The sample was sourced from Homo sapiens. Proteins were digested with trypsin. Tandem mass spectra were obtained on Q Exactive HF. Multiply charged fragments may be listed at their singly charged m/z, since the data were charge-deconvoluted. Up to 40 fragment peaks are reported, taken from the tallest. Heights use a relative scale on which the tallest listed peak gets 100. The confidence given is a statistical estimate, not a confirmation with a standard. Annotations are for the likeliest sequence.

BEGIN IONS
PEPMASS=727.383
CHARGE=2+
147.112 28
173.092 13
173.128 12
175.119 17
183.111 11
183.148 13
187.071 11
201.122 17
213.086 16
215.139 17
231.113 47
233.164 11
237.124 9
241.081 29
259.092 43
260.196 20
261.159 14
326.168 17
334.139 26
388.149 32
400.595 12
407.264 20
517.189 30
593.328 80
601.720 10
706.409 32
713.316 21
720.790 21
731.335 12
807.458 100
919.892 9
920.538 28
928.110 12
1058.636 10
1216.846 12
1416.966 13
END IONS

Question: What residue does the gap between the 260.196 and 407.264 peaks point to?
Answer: The gap is 147.068, which matches phenylalanine (F), residue mass 147.068.

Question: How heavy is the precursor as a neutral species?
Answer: Result 1452.751 Da; calc: (m/z − 1.00728) × 2.

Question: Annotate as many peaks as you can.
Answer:
147.112,y1 +K
260.196,y2 +L
407.264,y3 +F
593.328,y5 +GE
706.409,y6 +L
807.458,y7 +T
920.538,y8 +L
388.149,b3-NH3
517.189,b4-NH3
187.071,internal GE
215.139,internal LT
233.164,internal FL-CO
241.081,internal EE-H2O
259.092,internal EE
261.159,internal FL
334.139,internal GEF

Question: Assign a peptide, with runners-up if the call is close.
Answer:
  QFEELTLGEFLK	0.99

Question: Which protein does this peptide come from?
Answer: Baculoviral IAP repeat-containing protein 5 (BIRC5, O15392), residues 92 to 103.

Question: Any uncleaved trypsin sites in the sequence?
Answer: Missed cleavages: none.

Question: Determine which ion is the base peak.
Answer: m/z 807.458 is labelled y7, which refers to the last 7 residues (TLGEFLK), charge 1+.

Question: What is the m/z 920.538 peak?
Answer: The ion observed at m/z 920.538 is y8. It represents the last 8 residues (LTLGEFLK), charge 1+.